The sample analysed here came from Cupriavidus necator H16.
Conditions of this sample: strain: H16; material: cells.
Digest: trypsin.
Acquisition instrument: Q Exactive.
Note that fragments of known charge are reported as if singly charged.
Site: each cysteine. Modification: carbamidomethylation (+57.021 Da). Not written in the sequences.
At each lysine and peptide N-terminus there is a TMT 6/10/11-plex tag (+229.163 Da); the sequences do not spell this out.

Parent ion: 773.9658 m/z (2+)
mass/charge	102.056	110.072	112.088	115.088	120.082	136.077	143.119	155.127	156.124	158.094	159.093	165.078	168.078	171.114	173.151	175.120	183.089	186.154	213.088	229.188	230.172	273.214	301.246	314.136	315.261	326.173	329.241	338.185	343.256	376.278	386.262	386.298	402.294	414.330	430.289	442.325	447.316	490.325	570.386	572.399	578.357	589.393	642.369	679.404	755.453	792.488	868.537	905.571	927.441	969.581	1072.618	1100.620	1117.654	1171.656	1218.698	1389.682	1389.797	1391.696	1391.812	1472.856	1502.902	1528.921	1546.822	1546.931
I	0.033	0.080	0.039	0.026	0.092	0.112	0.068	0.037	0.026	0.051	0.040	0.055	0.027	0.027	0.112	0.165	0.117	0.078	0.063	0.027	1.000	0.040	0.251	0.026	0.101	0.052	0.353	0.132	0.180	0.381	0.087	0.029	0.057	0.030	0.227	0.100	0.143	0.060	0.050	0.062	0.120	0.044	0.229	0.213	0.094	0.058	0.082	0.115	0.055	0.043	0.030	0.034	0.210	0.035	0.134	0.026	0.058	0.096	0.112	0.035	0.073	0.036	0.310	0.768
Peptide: VTPDLITMAK
Estimated confidence: 0.99
PTMs: only the fixed ones; Chemical formula: C64[13C]8H125N13[15N]2O19S; Cleavages seen: 8 of 9; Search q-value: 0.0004; Protein: Aspartate aminotransferase family protein (aptA, Q0KEZ8); Protein positions: 275-284; Protein's organism: Cupriavidus necator; Residues the ladder does not order: P3-D4
Fragment matches: whole tag (230.172); a1 (301.246); TPD internal (314.136); PDL internal (326.173); b1 (329.241); y1 (376.278); a2 (402.294); b2 (430.289); y2 (447.316); y3 (578.357); b4 (642.369); y4 (679.404); b5 (755.453); y5 (792.488); b6 (868.537); y6 (905.571); b7 (969.581); b8 (1100.620); y8 (1117.654); b9 (1171.656); y9 (1218.698); prec (1546.931)